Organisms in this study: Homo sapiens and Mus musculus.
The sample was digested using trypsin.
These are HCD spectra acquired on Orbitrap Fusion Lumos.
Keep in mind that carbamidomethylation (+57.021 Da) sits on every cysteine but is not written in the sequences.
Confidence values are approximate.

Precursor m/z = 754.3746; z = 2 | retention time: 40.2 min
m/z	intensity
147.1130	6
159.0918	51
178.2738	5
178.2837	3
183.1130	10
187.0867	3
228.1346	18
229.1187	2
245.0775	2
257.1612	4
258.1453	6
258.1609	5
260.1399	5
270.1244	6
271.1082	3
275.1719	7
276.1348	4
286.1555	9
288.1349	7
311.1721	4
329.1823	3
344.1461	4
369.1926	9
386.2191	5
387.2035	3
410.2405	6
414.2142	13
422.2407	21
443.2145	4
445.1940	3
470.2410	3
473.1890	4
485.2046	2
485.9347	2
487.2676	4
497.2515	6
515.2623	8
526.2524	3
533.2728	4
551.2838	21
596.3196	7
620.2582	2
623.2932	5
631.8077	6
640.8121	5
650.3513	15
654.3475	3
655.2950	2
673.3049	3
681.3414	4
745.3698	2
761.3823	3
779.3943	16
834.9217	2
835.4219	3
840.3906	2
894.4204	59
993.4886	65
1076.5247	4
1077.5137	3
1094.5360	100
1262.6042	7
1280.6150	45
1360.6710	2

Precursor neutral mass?
The m/z less the proton mass (1.00728), all multiplied by 2, is 1506.735 Da.

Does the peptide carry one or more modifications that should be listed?
No, there is none to report.

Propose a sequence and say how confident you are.
GAVWTVDEVEFQK
Certainty: near certain

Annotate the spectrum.
147.1130: y1, 275.1719: y2, 422.2407: y3, 551.2838: y4, 650.3513: y5, 779.3943: y6, 894.4204: y7, 993.4886: y8, 497.2515: y8^2, 1094.5360: y9, 1280.6150: y10, 640.8121: y10^2, 228.1346: b3, 414.2142: b4, 515.2623: b5, 257.1612: y2-H2O, 258.1453: y2-NH3, 533.2728: y4-H2O, 761.3823: y6-H2O, 1076.5247: y9-H2O, 1077.5137: y9-NH3, 1262.6042: y10-H2O, 631.8077: y10-H2O^2, 681.3414: y11-H2O^2, 596.3196: b6-H2O, 840.3906: b8-H2O, 386.2191: a4, 487.2676: a5, 745.3698: prec-H2O^2, 229.1187: internal-EV, 245.0775: internal-DE, 258.1609: internal-VW-CO, 260.1399: internal-WT-CO, 270.1244: internal-WT-H2O, 276.1348: internal-FQ, 286.1555: internal-VW, 288.1349: internal-WT, 344.1461: internal-VDE, 369.1926: internal-VWT-H2O, 387.2035: internal-VWT, 443.2145: internal-VDEV, 445.1940: internal-TVDE, 473.1890: internal-DEVE, 159.0918: W immonium

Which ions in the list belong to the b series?
b3, b4 and b5.